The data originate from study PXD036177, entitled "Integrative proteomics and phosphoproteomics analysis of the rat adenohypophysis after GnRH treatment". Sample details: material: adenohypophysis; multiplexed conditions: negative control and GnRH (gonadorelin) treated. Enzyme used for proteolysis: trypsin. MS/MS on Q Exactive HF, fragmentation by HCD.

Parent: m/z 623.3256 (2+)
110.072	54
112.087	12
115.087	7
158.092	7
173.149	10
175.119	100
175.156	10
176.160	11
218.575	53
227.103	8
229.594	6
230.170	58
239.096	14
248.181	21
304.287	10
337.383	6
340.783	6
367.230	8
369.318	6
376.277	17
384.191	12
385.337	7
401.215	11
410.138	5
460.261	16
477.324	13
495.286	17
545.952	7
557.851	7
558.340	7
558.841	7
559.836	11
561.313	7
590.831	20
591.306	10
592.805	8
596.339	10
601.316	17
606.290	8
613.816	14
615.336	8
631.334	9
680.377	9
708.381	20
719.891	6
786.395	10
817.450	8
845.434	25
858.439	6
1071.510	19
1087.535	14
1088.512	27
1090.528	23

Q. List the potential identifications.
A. [TMT6plex]-TETFHPER, 0.90

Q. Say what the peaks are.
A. y1 at 175.119, y3 at 401.215, y6 at 786.395, b2 at 460.261, b3 at 561.313, b4 at 708.381, b5 at 845.434, b7 at 1071.510, y1-NH3 at 158.092, y3-NH3 at 384.191, immonium H at 110.072, immonium R-NH3 at 112.087, intact tag at 230.170

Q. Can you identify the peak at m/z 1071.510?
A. m/z 1071.510, ion b7, the first 7 residues (TETFHPE), charge 1+.

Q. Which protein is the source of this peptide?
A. Tyrosine-protein kinase receptor (Alk, F1LRZ0), residues 857 to 864.